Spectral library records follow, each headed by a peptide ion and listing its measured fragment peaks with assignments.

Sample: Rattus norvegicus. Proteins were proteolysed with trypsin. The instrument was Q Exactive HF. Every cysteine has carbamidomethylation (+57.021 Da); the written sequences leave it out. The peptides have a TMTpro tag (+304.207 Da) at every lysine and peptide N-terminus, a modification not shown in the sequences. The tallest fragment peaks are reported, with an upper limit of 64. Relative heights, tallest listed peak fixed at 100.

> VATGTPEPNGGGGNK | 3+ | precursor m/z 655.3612
[115.087, 7]
[167.081, 8]
[172.072, 5] (internal NG)
[184.108, 8] (internal PN-28)
[199.108, 12] (internal TP)
[212.103, 25] (internal PN)
[227.103, 19] (internal PE)
[229.093, 3] (internal NGG)
[230.170, 7]
[232.140, 3]
[233.180, 5]
[269.125, 13] (internal PNG)
[281.125, 4]
[305.214, 18] (intact tag)
[309.119, 6]
[323.225, 4]
[326.146, 5] (internal PNGG)
[366.141, 6]
[376.288, 10] (a1)
[388.288, 21]
[404.283, 38] (b1)
[423.162, 5]
[451.320, 38] (y1)
[475.320, 30] (b2)
[493.770, 6]
[548.336, 4] (y2-17)
[558.357, 7] (b3-18)
[565.363, 22] (y2)
[576.368, 20] (b3)
[615.378, 8] (b4-18)
[622.384, 25] (y3)
[633.389, 41] (b4)
[662.377, 3] (y4-17)
[679.406, 34] (y4)
[688.432, 7]
[690.409, 17]
[706.442, 28] (a5)
[716.426, 36] (b5-18)
[734.437, 100] (b5)
[736.428, 29] (y5)
[776.423, 4] (y6-17)
[785.484, 9]
[793.449, 55] (y6)
[803.433, 3]
[813.479, 6] (b6-18)
[844.406, 5]
[848.420, 5]
[872.450, 9]
[890.463, 9] (y7-17)
[907.492, 23] (y7)
[917.475, 4]
[918.460, 7]
[932.537, 19] (a7)
[942.522, 12] (b7-18)
[960.532, 67] (b7)
[970.494, 3]
[987.518, 32] (y8-17)
[1004.544, 89] (y8)
[1115.569, 5] (y9-18)
[1153.734, 6]
[1195.606, 4]
[1212.624, 5] (y10-18)
[1230.640, 5] (y10)
[1309.764, 4]
ID confidence: 99%

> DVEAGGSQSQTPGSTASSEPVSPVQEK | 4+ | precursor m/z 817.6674
[169.133, 24] (internal PV-28)
[185.092, 6] (internal SP)
[197.128, 13] (internal PV)
[213.087, 5]
[216.098, 9] (internal SQ)
[230.170, 5]
[242.113, 5] (internal PGS)
[266.150, 6] (internal PVS-18)
[284.160, 17] (internal PVS)
[305.214, 5] (intact tag)
[317.145, 6] (internal SQT)
[323.225, 5]
[325.149, 6]
[396.187, 5]
[414.198, 4] (internal SQTP)
[420.241, 9] (b1)
[451.320, 40] (y1)
[483.220, 5]
[501.230, 6] (internal PGSTAS)
[519.309, 11] (b2)
[562.352, 5] (y2-18)
[580.362, 37] (y2)
[648.352, 35] (b3)
[649.366, 6]
[681.284, 7]
[690.410, 12] (y3-18)
[691.394, 18] (y3-17)
[699.294, 13]
[708.421, 54] (y3)
[717.305, 20]
[719.389, 39] (b4)
[776.410, 29] (b5)
[807.489, 15] (y4)
[814.357, 4]
[833.432, 35] (b6)
[887.517, 7] (y5-17)
[892.469, 6] (a7)
[902.453, 12] (b7-18)
[904.541, 89] (y5)
[913.425, 7]
[920.464, 29] (b7)
[982.443, 7]
[991.574, 50] (y6)
[1000.457, 8]
[1030.510, 11] (b8-18)
[1048.522, 30] (b8)
[1117.542, 14] (b9-18)
[1135.555, 28] (b9)
[1187.695, 56] (y8)
[1245.602, 8] (b10-18)
[1263.613, 18] (b10)
[1320.658, 6]
[1329.626, 5]
[1346.646, 21] (b11-18)
[1364.660, 51] (b11)
[1403.768, 5] (y10)
[1410.791, 15]
[1413.801, 15]
[1473.785, 10] (y11-17)
[1477.797, 10]
[1570.926, 100]
[1591.984, 9]
[1634.924, 95]
[1903.992, 18] (y16)
ID confidence: 99%

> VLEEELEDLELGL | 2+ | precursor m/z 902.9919
[120.081, 34]
[136.076, 13]
[138.055, 7]
[167.082, 6]
[171.113, 6] (y2-18)
[175.119, 5]
[185.092, 5]
[189.123, 6] (y2)
[197.129, 5]
[199.071, 7]
[201.123, 15]
[215.139, 10]
[225.123, 6]
[229.118, 9]
[230.170, 6]
[233.180, 6]
[243.134, 24]
[245.077, 7]
[280.166, 7]
[298.140, 7]
[298.176, 8]
[305.215, 11] (intact tag)
[312.156, 15]
[323.225, 6]
[340.148, 6] (internal LED-18)
[348.256, 36]
[354.163, 5]
[358.160, 21] (internal LED)
[376.287, 6] (a1)
[388.230, 8]
[404.283, 67] (b1)
[418.299, 5]
[451.320, 53]
[452.751, 13]
[509.292, 14]
[511.288, 7]
[517.366, 16] (b2)
[559.237, 5]
[562.352, 11]
[564.404, 51]
[572.372, 16]
[618.414, 7] (a3)
[624.372, 8]
[646.410, 26] (b3)
[677.487, 11]
[701.416, 100]
[775.452, 35] (b4)
[791.531, 32]
[814.499, 46]
[876.501, 13]
[886.483, 10] (b5-18)
[890.600, 8]
[943.543, 25]
[1012.563, 72]
[1017.579, 25] (b6)
[1030.574, 32]
[1125.647, 17]
[1143.661, 10]
[1146.622, 17] (b7)
[1187.769, 32]
[1243.639, 5] (b8-18)
[1261.650, 62] (b8)
[1374.733, 6] (b9)
[1503.777, 5] (b10)
ID confidence: 99%

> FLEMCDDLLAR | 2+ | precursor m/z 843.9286
[110.071, 16]
[120.081, 12] (immonium F)
[136.076, 29]
[158.092, 5] (y1-17)
[175.119, 21] (y1)
[217.134, 7]
[230.170, 9]
[233.180, 6]
[245.129, 6]
[246.127, 5]
[305.214, 9] (intact tag)
[323.225, 20]
[326.132, 7]
[360.122, 6]
[401.124, 4]
[417.144, 5]
[418.299, 5]
[419.135, 6]
[424.288, 4] (a1)
[451.320, 23]
[452.283, 11] (b1)
[472.324, 26] (y4)
[482.218, 5]
[486.166, 4]
[504.176, 4] (internal CDDL)
[532.219, 5]
[550.389, 8]
[565.367, 5] (b2)
[587.351, 19] (y5)
[595.303, 17]
[681.430, 5]
[694.410, 12] (b3)
[710.329, 11]
[731.304, 13]
[825.450, 8] (b4)
[873.392, 20]
[986.474, 11]
[993.449, 11] (y8)
[1057.511, 14]
[1100.505, 4] (b6)
[1122.493, 8] (y9)
[1166.740, 4]
[1194.733, 9]
[1215.535, 17] (b7)
[1235.573, 19] (y10)
[1303.801, 4]
[1328.620, 6] (b8)
[1331.795, 20]
[1382.647, 4]
[1431.855, 4]
[1454.683, 5]
[1457.690, 5]
[1459.854, 14]
[1473.800, 4]
[1508.696, 9]
[1512.711, 14]
[1525.717, 83]
[1529.730, 100]
[1556.722, 10]
[1572.936, 15]
[1672.005, 14]
[1801.046, 7]
[1915.090, 5]
[2260.205, 4]
ID confidence: 99%

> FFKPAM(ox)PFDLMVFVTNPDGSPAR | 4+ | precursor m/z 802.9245
[120.081, 26] (immonium F)
[136.076, 7]
[159.092, 7]
[175.119, 5] (y1)
[213.087, 4] (internal PD)
[217.133, 4]
[219.149, 6] (internal VF-28)
[230.170, 4]
[247.144, 4] (internal VF)
[305.215, 6] (intact tag)
[316.133, 7] (internal PAM(ox))
[323.225, 4]
[326.183, 4] (y3-17)
[343.209, 4] (y3)
[348.257, 6]
[360.156, 23] (internal PFD)
[388.288, 5]
[418.299, 4]
[451.320, 21]
[452.283, 4] (b1)
[473.239, 4] (internal PFDL)
[487.262, 24] (y5)
[538.352, 12]
[564.405, 6]
[602.290, 4] (y6)
[604.399, 8]
[607.338, 12]
[675.280, 10] (internal PAM(ox)PFD)
[699.343, 49] (y7)
[703.468, 20]
[704.390, 6]
[716.427, 6]
[717.427, 11]
[813.386, 14] (y8)
[823.463, 4]
[830.507, 5]
[851.459, 14]
[889.548, 4]
[914.433, 30] (y9)
[959.549, 10]
[964.542, 13]
[1013.500, 12] (y10)
[1031.654, 66] (b3)
[1063.613, 8]
[1072.635, 5]
[1160.570, 24] (y11)
[1199.745, 21] (b5)
[1259.639, 10] (y12)
[1282.781, 12] (b6-64)
[1346.779, 100] (b6)
[1561.908, 4]
[1590.900, 5] (b8)
[1641.929, 33] (b9-64)
[1705.927, 81] (b9)
[1755.013, 16] (b10-64)
[1791.016, 6] (a10)
[1819.011, 55] (b10)
[1886.053, 12] (b11-64)
[1922.059, 4] (a11)
[1950.052, 34] (b11)
[1985.125, 6] (b12-64)
[2049.121, 15] (b12)
[2406.302, 4]
[2407.232, 9]
ID confidence: 99%